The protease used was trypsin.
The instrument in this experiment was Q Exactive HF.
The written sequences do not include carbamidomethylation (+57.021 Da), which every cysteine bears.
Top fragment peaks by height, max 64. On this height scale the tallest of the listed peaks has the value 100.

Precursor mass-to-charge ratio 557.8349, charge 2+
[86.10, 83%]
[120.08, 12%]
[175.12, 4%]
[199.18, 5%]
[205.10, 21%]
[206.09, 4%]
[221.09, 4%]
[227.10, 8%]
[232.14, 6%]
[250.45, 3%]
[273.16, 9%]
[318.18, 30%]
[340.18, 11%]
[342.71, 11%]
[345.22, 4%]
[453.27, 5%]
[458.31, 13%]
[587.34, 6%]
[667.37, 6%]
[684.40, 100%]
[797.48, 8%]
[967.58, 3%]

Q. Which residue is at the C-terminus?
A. Arginine, written R.

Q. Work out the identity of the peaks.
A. 175.12 y1+ | 232.14 y2+ | 345.22 y3+ | 458.31 y4+ | 587.34 y5+ | 684.40 y6+ | 342.71 y6++ | 797.48 y7+ | 967.58 y9+ | 205.10 b2+ | 318.18 b3+ | 667.37 y6-NH3+ | 227.10 int. PE | 340.18 int. IPE | 453.27 int. IIPE | 86.10 L/I immonium | 120.08 F immonium

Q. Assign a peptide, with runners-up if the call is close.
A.
  FGIIPELIGR: almost certain, 99%